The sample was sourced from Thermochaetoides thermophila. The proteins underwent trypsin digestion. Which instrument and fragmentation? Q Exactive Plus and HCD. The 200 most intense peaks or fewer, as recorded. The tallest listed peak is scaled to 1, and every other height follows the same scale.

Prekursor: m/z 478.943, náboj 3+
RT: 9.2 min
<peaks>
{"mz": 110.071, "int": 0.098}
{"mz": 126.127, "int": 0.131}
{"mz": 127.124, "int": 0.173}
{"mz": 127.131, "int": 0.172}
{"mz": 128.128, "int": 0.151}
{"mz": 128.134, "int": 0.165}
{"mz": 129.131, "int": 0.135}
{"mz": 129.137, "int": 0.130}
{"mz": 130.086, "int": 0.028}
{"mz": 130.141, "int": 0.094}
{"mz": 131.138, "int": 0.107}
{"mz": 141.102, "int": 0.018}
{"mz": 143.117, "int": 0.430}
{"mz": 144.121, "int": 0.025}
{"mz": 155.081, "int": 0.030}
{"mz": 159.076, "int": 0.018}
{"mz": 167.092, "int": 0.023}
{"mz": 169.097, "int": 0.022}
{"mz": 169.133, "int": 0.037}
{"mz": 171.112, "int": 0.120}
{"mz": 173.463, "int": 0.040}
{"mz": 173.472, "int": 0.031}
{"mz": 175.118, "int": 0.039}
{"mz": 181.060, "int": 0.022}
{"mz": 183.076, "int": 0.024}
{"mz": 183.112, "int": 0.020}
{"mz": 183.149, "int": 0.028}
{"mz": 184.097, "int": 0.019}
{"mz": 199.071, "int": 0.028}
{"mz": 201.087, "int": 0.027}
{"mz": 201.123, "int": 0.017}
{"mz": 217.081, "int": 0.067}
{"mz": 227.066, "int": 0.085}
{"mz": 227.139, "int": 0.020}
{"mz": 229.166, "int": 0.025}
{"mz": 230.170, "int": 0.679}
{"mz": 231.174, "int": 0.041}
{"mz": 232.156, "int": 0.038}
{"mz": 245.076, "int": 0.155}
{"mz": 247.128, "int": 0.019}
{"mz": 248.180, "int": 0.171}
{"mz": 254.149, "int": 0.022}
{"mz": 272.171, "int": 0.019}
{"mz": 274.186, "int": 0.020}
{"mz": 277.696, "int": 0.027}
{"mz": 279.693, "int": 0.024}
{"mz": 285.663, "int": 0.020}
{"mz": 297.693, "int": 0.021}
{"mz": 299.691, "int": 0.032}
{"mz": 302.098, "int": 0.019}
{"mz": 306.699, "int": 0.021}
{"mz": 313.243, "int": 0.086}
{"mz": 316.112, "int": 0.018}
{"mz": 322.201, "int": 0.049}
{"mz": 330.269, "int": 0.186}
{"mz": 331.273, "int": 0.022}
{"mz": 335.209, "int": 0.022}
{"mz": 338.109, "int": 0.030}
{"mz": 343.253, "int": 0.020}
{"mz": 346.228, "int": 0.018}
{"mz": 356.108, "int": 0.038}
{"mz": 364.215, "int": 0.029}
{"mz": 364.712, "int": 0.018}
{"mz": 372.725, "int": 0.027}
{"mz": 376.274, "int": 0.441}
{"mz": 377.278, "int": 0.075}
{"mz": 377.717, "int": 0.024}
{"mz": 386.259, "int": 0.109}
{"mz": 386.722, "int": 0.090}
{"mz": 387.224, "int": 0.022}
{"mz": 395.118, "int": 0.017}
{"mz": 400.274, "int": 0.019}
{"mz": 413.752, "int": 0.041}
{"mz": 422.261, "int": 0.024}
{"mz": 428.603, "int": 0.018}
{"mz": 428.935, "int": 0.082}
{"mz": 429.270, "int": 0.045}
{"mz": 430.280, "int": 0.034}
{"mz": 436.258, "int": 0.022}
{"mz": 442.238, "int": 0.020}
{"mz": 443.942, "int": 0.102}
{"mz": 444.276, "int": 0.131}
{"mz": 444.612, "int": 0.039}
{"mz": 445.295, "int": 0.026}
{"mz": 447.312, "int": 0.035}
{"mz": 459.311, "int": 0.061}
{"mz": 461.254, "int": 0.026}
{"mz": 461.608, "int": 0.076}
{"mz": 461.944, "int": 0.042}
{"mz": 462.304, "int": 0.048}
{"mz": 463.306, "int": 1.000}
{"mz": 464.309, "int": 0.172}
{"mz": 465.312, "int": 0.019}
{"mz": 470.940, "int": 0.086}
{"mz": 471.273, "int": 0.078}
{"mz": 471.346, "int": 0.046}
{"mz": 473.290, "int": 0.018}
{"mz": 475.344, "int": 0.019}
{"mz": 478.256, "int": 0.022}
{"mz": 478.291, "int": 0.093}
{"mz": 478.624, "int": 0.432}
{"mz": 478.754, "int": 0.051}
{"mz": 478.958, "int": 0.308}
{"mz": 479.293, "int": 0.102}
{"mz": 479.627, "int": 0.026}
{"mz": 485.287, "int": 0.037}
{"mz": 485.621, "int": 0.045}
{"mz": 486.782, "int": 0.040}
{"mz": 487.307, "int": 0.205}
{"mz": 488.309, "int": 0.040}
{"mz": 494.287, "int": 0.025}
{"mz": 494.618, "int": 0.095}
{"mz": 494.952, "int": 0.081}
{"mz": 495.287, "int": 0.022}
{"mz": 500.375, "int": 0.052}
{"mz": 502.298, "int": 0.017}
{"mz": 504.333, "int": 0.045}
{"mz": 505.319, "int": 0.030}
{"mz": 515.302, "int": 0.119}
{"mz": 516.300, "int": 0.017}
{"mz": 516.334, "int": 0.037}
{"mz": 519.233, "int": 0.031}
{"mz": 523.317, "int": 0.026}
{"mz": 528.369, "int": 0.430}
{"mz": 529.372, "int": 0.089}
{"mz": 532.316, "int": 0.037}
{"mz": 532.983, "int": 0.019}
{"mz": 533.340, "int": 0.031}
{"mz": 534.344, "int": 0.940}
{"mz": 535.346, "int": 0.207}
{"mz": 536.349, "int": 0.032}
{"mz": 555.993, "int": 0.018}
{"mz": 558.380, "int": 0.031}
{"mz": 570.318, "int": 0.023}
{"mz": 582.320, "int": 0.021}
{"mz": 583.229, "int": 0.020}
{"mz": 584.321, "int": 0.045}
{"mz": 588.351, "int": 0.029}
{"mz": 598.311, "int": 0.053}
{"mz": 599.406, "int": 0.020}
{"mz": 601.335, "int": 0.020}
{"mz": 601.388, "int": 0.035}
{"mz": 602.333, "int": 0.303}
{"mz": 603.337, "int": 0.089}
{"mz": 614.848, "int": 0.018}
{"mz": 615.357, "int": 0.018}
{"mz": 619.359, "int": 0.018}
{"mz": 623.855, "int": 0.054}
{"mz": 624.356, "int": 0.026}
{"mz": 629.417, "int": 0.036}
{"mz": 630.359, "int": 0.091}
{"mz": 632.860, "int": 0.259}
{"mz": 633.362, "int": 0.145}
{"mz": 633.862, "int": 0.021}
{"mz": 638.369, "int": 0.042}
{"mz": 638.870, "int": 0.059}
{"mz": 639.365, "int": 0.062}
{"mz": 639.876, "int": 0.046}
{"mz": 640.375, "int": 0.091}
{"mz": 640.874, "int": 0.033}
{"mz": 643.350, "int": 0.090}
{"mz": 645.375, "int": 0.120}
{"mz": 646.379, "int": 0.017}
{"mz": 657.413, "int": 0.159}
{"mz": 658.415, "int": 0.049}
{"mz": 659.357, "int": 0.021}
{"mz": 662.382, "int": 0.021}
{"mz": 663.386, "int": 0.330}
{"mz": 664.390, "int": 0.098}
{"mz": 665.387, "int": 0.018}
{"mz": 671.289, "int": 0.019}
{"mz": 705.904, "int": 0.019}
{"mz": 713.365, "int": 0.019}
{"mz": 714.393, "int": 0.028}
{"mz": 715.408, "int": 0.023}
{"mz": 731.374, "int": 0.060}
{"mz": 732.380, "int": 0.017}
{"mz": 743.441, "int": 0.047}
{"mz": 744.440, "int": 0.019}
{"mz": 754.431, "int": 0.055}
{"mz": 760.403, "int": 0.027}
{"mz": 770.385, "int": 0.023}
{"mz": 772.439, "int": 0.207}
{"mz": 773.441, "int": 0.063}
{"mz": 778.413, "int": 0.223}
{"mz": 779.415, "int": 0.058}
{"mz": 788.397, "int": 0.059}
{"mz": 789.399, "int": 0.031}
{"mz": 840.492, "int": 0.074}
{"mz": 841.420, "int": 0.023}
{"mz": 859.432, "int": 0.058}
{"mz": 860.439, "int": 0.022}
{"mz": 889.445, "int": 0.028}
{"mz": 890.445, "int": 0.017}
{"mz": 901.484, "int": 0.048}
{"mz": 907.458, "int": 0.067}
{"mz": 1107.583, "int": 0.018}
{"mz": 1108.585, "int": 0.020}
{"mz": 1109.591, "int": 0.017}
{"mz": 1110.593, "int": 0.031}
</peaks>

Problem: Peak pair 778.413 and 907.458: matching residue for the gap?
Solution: A residue mass of 129.043, that of glutamate (E), matches the observed gap of 129.045.

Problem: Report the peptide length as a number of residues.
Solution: A total of 9 residues.

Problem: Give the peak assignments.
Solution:
126.127: tag reporter
127.124: tag reporter
127.131: tag reporter
128.128: tag reporter
128.134: tag reporter
129.131: tag reporter
129.137: tag reporter
130.141: tag reporter
131.138: tag reporter
143.117: a2
144.121: a2 isotope
159.076: internal AS
171.112: b2
183.076: internal EA-H2O
201.087: internal EA
217.081: internal ED-CO
227.066: internal ED-H2O
230.170: whole tag
231.174: whole tag isotope
232.156: y2++
245.076: internal ED
316.112: internal DEA
376.274: y1
377.278: y1 isotope
377.717: b5-H2O++
386.722: b5++
387.224: b5++ isotope
442.238: b6-H2O++
445.295: y2-H2O
459.311: internal K[+229.1629]E-CO
463.306: y2
464.309: y2 isotope
465.312: y2 2nd isotope
471.346: internal LK[+229.1629]
487.307: internal K[+229.1629]E
488.309: internal K[+229.1629]E isotope
500.375: a3
516.334: y3-H2O
528.369: b3
529.372: b3 isotope
534.344: y3
535.346: y3 isotope
536.349: y3 2nd isotope
584.321: internal K[+229.1629]ED-H2O
602.333: internal K[+229.1629]ED
603.337: internal K[+229.1629]ED isotope
623.855: y7-H2O++
624.356: y7-H2O++ isotope
629.417: a4
632.860: y7++
633.362: y7++ isotope
633.862: y7++ 2nd isotope
645.375: y4-H2O
646.379: y4-H2O isotope
657.413: b4
658.415: b4 isotope
663.386: y4
664.390: y4 isotope
665.387: y4 2nd isotope
731.374: internal K[+229.1629]EDE
732.380: internal K[+229.1629]EDE isotope
744.440: a5
754.431: b5-H2O
760.403: y5-H2O
772.439: b5
773.441: b5 isotope
778.413: y5
779.415: y5 isotope
889.445: y6-H2O
890.445: y6-H2O isotope
901.484: b6
907.458: y6

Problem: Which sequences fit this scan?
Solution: GLK[+229.1629]EDEASK[+229.1629]
Conf.: confident

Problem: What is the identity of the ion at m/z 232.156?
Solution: m/z 232.156 is labelled y2++, which refers to the last 2 residues (SK), charge 2+.

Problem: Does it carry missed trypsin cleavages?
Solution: Cleavage did not occur after K3; the total is 1.